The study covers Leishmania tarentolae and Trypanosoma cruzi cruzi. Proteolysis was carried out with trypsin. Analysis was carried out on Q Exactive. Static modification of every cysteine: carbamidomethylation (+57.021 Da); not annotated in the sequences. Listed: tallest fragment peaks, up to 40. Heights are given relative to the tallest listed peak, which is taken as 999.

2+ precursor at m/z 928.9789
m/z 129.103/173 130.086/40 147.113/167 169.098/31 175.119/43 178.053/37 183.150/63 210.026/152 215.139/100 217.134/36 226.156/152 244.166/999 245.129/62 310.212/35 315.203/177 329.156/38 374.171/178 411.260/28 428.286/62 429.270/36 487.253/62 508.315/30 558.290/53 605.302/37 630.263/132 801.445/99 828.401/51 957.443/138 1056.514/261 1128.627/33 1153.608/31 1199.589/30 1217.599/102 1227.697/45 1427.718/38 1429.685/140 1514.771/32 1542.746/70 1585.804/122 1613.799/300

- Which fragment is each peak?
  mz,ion
147.113,y1 +K
244.166,y2 +P
315.203,y3 +A
428.286,y4 +L
801.445,y7 +PFE
1128.627,y10 +VEV
1227.697,y11 +V
329.156,b3 +GRD
630.263,b5 +WD
828.401,b7 +VV
957.443,b8 +E
1056.514,b9 +V
1429.685,b12 +PFE
1542.746,b13 +L
1613.799,b14 +A
129.103,y1-H2O
130.086,y1-NH3
226.156,y2-H2O
411.260,y4-NH3
1514.771,a13
1585.804,a14
169.098,internal AP
217.134,internal PF-CO
245.129,internal PF
374.171,internal PFE
487.253,internal PFEL
558.290,internal PFELA

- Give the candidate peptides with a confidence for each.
  GRDWDVVEVPFELAPK (prob. 99%)

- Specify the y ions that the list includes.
  y1, y2, y3, y4, y7, y10 and y11.

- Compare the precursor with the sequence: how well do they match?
  Calculation gives m/z 928.9807, hence an error of -1.9 ppm.